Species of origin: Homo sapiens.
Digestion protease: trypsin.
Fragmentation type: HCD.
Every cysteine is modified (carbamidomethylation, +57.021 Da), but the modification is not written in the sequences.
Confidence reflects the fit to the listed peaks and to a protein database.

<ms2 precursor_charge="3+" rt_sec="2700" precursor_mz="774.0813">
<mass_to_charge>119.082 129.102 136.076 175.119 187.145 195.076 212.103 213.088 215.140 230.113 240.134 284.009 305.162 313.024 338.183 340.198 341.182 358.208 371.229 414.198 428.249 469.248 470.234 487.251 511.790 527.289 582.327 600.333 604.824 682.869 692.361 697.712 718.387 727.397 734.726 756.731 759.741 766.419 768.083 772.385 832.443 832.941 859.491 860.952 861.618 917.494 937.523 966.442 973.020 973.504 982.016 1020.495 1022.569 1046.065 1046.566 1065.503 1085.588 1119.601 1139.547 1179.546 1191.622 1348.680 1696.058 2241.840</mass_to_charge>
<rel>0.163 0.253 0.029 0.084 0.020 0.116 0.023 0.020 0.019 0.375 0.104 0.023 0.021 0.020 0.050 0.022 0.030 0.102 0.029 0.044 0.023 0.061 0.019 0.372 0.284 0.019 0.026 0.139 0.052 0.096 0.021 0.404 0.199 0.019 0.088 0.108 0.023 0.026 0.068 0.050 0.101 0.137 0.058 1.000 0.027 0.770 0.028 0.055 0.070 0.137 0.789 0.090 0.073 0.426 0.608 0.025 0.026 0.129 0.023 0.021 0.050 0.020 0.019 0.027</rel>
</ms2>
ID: TQKEIGDIAGVADVTIRQSYR
How sure: 0.99
Modifications: none; Theoretical neutral mass: 2319.2183 Da; Matched intensity: 82%; Bonds covered: 12 of 20; Protein match: Transcription initiation factor IIB (GTF2B, Q00403); Location: 270-290; Species: Homo sapiens; Precursor neutral mass: 2319.222 Da; Order not fixed by the main ion series: T1-Q2, G10-V11, A12-D13, V14-S19
Peak labels:
136.076 → imm. Y
175.119 → y1
187.145 → int(TI-CO)
212.103 → b2-H2O
213.088 → b2-NH3
215.140 → int(TI)
230.113 → b2
338.183 → y2
340.198 → b3-H2O
341.182 → b3-NH3
358.208 → b3
371.229 → int(KEI)
428.249 → int(KEIG)
487.251 → b4
511.790 → y8^2
582.327 → b5-H2O
600.333 → b5
604.824 → y10^2
682.869 → y12^2
697.712 → y19^3
718.387 → y13^2
766.419 → y14-NH3^2
768.083 → precursor-H2O^3
772.385 → b7
832.443 → y15^2
832.941 → y15^2 iso1
860.952 → y16^2
917.494 → y17^2
973.020 → y18-H2O^2
973.504 → y18-NH3^2
982.016 → y18^2
1022.569 → y8
1046.065 → y19^2
1046.566 → y19^2 iso1
1119.601 → y9-H2O
1191.622 → y10-NH3